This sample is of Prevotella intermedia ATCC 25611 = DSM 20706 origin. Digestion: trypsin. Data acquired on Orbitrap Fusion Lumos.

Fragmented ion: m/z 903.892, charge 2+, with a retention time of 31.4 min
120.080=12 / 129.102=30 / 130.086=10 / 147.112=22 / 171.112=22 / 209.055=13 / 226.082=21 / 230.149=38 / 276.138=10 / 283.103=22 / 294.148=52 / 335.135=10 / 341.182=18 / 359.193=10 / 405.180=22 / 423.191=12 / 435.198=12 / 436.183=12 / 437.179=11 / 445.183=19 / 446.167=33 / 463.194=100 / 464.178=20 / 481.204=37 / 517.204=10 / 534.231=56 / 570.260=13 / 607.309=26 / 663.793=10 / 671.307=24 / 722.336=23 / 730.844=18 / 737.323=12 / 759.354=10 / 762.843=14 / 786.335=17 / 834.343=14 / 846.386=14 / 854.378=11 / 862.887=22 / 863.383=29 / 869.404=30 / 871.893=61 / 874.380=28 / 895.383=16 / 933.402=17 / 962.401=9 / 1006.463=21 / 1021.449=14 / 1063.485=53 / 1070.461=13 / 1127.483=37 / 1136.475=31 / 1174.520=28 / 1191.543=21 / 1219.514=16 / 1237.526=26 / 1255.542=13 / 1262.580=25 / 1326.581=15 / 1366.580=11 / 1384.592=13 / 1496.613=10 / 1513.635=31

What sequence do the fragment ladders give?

Precursor m/z = 903.892, charge = 2+, neutral mass = 1805.769 Da.

Take water plus a proton (19.018) as the start and read the y series from the C-terminus:
y1 147.112: +128.094 = K
y2 294.148: +147.036 = M(+15.99)
y3 423.191: +129.043 = E
y4 570.260: +147.069 = F
y5 671.307: +101.047 = T
y6 786.335: +115.028 = D
y7 933.402: +147.067 = F
y8 1070.461: +137.059 = H
y9 1127.483: +57.022 = G
y10 1255.542: +128.059 = Q
y11 1326.581: +71.039 = A
MH+ exceeds the last y ion by 480.20, corresponding to a gap, not read here

Beginning at a proton (1.007), read the b ions from the N-terminus:
b ion 226.082: +225.075 = a gap, not read here
b ion 283.103: +57.021 = G
b ion 481.204: +198.101 = maybe P + T; order not shown
b ion 737.323: +256.119 = possibly Q + Q
b ion 874.380: +137.057 = H
b ion 1021.449: +147.069 = F
b ion 1136.475: +115.026 = D
b ion 1237.526: +101.051 = T
b ion 1384.592: +147.066 = F
b ion 1513.635: +129.043 = E
Final b -> MH+ less water: 275.13 = maybe F + Q, or K + M(+15.99); order not shown

Result: [gap 225.075]G[gap 198.101]AQGHFDTFEM(ox)K, incomplete where a mass is shown.

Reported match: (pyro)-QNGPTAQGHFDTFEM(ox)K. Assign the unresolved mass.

(pyro)-QN accounts for the 225.075 gap (calc. 225.075).
PT accounts for the 198.101 gap (calc. 198.100).
The peptide's calculated mass is 1805.768 Da.

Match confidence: 99%
Fragment matches: 147.112 -> y1 | 294.148 -> y2 | 423.191 -> y3 | 570.260 -> y4 | 671.307 -> y5 | 786.335 -> y6 | 933.402 -> y7 | 1070.461 -> y8 | 1127.483 -> y9 | 1255.542 -> y10 | 1326.581 -> y11 | 663.793 -> y11++ | 762.843 -> y13++ | 226.082 -> b2 | 283.103 -> b3 | 481.204 -> b5 | 737.323 -> b8 | 874.380 -> b9 | 1021.449 -> b10 | 1136.475 -> b11 | 1237.526 -> b12 | 1384.592 -> b13 | 1513.635 -> b14 | 129.102 -> y1-H2O | 130.086 -> y1-NH3 | 230.149 -> y2-CH4SO | 276.138 -> y2-H2O | 359.193 -> y3-CH4SO | 405.180 -> y3-H2O | 607.309 -> y5-CH4SO | 722.336 -> y6-CH4SO | 869.404 -> y7-CH4SO | 1006.463 -> y8-CH4SO | 1063.485 -> y9-CH4SO | 1191.543 -> y10-CH4SO | 1262.580 -> y11-CH4SO | 730.844 -> y13-CH4SO++ | 209.055 -> b2-NH3 | 463.194 -> b5-H2O | 464.178 -> b5-NH3 | 534.231 -> b6-H2O | 1219.514 -> b12-H2O | 1366.580 -> b13-H2O | 1496.613 -> b14-NH3 | 846.386 -> a9 | 871.893 -> precursor-CH4SO++ | 895.383 -> precursor-NH3++ | 120.080 -> F immonium